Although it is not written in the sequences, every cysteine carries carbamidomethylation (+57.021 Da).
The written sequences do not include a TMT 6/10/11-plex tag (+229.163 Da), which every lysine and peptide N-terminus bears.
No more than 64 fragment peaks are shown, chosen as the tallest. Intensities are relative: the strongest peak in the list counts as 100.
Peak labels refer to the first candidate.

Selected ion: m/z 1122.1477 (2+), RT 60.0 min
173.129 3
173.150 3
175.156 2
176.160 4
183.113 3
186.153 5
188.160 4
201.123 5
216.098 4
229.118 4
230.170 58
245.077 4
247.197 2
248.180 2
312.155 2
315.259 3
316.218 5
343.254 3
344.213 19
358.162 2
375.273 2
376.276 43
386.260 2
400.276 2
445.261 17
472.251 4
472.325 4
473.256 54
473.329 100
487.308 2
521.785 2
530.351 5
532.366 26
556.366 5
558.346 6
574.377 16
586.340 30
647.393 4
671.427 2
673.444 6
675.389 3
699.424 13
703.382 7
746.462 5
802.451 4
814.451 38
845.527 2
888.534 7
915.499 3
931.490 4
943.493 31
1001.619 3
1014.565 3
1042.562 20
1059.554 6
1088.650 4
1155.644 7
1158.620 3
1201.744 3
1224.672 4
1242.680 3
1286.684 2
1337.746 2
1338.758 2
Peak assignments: 376.276 -> y1, 473.329 -> y2, 574.377 -> y3, 673.444 -> y4, 888.534 -> y6, 1001.619 -> y7, 1088.650 -> y8, 1201.744 -> y9, 344.213 -> b1, 473.256 -> b2, 586.340 -> b3, 699.424 -> b4, 814.451 -> b5, 943.493 -> b6, 1042.562 -> b7, 1155.644 -> b8, 1242.680 -> b9, 556.366 -> y3-H2O, 1224.672 -> b9-H2O, 1337.746 -> b10-H2O, 316.218 -> a1, 445.261 -> a2, 558.346 -> a3, 671.427 -> a4, 915.499 -> a6, 1014.565 -> a7, 173.129 -> int. IS-CO, 183.113 -> int. IS-H2O, 201.123 -> int. IS, 216.098 -> int. SQ, 229.118 -> int. LD, 245.077 -> int. DE, 358.162 -> int. LDE, 230.170 -> tag ion, 1338.758 -> b10-H2O M+1
Assignment: NEILDEVISLSQVTPK
Probability: 99%
Theoretical neutral mass: 2242.2826 Da
Precursor error: -0.8 ppm
Intensity explained: 81%
Backbone bonds with an ion: 14 of 15
Order not shown by the fragments: S11-Q12

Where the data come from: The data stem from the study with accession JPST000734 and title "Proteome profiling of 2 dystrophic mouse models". Sample: Mus musculus. Sample conditions: strain: C57BL/6 background; material: tibialis anterior muscle; health: mixed: healthy and Duchenne muscular dystrophy models; time: 80 weeks of age; multiplexed genotypes: wild type, mdx, mdx52 (3 mice each); fraction: IEF fraction 26. Digestion was done with trypsin. Instrument: Q Exactive, HCD.